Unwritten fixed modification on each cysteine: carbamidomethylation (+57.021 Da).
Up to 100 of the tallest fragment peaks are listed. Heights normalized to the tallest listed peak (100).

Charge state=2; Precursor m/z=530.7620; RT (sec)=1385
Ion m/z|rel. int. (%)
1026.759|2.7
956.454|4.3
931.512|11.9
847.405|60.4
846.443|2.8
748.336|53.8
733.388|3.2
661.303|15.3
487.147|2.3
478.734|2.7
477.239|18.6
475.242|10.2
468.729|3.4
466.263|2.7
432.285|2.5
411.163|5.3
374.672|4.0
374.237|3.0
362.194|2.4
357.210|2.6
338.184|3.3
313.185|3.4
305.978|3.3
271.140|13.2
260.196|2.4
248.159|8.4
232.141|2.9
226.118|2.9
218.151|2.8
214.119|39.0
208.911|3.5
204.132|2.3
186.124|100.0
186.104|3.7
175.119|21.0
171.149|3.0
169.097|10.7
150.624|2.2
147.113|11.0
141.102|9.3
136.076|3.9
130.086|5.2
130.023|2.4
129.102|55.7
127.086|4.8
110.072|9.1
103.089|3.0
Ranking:
* NVVSGEHYR	very strong
Mods: none; Molecular formula: C45H69N15O15; Intensity explained: 60%; Backbone bonds with an ion: 6 of 8; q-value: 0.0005; Source protein: Membralin (TMEM259, Q4ZIN3); Protein positions: 285-293; Measured neutral mass: 1059.509 Da; Residues whose order the peaks leave open: N1-V2, G5-E6
Peaks accounted for:
m/z 110.072: imm(H)
m/z 136.076: imm(Y)
m/z 175.119: y1
m/z 186.124: a2
m/z 214.119: b2
m/z 313.185: b3
m/z 338.184: y2
m/z 374.672: y6 2+
m/z 411.163: int. SGEH
m/z 475.242: y3
m/z 661.303: y5
m/z 748.336: y6
m/z 847.405: y7

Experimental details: The sample was taken from Homo sapiens. Conditions of this sample: run type: fraction series; material: kidney cortex biopsy, pooled; fraction: gel slice 10. The protein sample was treated with trypsin for digestion. Acquired on Q Exactive HF.